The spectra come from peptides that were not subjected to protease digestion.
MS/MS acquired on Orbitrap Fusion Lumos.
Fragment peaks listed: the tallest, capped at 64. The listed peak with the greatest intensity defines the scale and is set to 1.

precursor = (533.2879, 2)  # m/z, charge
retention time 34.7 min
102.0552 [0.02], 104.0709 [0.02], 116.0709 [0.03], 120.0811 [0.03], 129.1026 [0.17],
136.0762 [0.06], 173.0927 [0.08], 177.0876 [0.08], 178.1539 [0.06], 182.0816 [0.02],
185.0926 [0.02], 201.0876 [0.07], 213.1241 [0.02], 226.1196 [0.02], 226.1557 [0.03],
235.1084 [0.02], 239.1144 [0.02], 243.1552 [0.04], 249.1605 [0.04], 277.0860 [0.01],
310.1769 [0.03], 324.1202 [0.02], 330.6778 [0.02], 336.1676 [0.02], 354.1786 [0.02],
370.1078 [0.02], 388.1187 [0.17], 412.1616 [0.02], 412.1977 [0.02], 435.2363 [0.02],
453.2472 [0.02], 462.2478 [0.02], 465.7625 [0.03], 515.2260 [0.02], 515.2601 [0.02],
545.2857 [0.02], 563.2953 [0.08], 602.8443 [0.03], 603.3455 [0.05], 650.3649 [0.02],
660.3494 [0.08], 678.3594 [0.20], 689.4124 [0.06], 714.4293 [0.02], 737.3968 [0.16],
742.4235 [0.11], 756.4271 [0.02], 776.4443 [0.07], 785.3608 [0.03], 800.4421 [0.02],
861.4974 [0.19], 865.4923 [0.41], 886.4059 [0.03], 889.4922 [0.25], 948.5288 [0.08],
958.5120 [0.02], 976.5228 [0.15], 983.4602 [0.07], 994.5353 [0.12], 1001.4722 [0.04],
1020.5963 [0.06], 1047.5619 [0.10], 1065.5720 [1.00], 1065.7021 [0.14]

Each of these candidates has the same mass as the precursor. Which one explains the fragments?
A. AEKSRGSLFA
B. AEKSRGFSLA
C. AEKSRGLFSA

C, AEKSRGLFSA. Matches among the b and y ions: 6 for A, 6 for B and 9 for C.

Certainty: 99%
What each peak is: prec at 1065.5720, y8 at 865.4923, b8 at 889.4922, a8 at 861.4974, y7 at 737.3968, b9 at 976.5228, y9 at 994.5353, b7 at 742.4235, a9 at 948.5288, y2 at 177.0876, a2 at 173.0927, b2 at 201.0876, imm(F) at 120.0811, b9-H2O at 958.5120, imm(E) at 102.0552, y6 at 650.3649, a7 at 714.4293